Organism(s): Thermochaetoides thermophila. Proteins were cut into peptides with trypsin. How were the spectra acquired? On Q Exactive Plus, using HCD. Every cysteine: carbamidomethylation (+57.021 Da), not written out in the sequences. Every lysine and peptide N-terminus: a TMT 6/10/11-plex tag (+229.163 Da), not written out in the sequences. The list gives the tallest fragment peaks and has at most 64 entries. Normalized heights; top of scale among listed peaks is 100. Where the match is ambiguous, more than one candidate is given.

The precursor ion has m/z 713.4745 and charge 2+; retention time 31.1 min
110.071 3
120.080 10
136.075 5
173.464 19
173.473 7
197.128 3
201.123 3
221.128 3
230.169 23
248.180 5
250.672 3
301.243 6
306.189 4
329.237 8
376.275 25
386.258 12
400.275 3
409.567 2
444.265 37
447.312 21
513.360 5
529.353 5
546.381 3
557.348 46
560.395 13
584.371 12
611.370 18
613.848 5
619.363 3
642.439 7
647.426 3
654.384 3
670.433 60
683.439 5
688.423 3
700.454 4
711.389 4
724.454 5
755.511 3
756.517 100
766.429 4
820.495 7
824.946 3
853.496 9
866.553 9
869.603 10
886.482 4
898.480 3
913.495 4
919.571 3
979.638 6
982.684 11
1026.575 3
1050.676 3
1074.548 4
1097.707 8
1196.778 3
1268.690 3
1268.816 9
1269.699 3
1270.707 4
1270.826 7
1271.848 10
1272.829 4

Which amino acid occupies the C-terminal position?
K (lysine).

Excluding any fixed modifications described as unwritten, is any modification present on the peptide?
Yes, the peptide carries deamidation on N2.

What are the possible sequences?
VN(deam)LIPVIAK (0.99)

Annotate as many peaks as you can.
y5+: 756.517
b4+: 670.433
b3+: 557.348
b2+: 444.265
y1+: 376.275
tag ion: 230.169
y2+: 447.312
y3+: 560.395
y7+: 982.684
y6+: 869.603
b6+: 866.553
y8+: 1097.707
b1+: 329.237
y4-NH3+: 642.439
b7+: 979.638
a1+: 301.243
a3+: 529.353
b8+: 1050.676
internal-PV: 197.128

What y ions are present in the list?
y1, y2, y3, y5, y6, y7 and y8.

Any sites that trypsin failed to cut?
Count: 0.

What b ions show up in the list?
b1, b2, b3, b4, b6, b7 and b8.